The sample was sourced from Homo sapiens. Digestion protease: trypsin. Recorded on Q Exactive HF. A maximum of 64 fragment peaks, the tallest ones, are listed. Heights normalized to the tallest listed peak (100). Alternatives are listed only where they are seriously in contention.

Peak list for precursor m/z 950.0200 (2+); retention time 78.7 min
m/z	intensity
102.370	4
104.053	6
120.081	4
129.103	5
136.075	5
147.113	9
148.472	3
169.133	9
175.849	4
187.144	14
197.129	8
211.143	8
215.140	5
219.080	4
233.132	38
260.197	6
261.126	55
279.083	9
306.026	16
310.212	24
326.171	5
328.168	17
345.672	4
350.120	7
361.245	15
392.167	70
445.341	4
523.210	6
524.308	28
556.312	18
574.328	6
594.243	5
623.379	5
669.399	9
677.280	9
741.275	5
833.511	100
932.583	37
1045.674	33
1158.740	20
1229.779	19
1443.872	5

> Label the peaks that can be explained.
833.511,y7
392.167,b3
261.126,b2
233.132,a2
932.583,y8
1045.674,y9
524.308,y4
310.212,LVP internal
1158.740,y10
1229.779,y11
328.168,b3-CH4SO
361.245,y3
187.144,TI-CO internal
147.113,y1
677.280,b6-CH4SO
279.083,MM[+15.9949] internal
197.129,b2-CH4SO
211.143,PL internal
350.120,MM[+15.9949]A internal
574.328,PLVYT internal
523.210,b4
104.053,imm. M
260.197,y2
623.379,y5
1443.872,y13-CH4SO
215.140,TI internal
129.103,y1-H2O
136.075,imm. Y
741.275,b6
219.080,M[+15.9949]A internal

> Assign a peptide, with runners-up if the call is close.
M[+15.9949]LMMM[+15.9949]ALLVPLVYTIK (confidence 0.95)

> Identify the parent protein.
Cytochrome c1, heme protein, mitochondrial (CYC1, P08574), residues 292 to 307.

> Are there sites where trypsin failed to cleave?
Zero missed sites.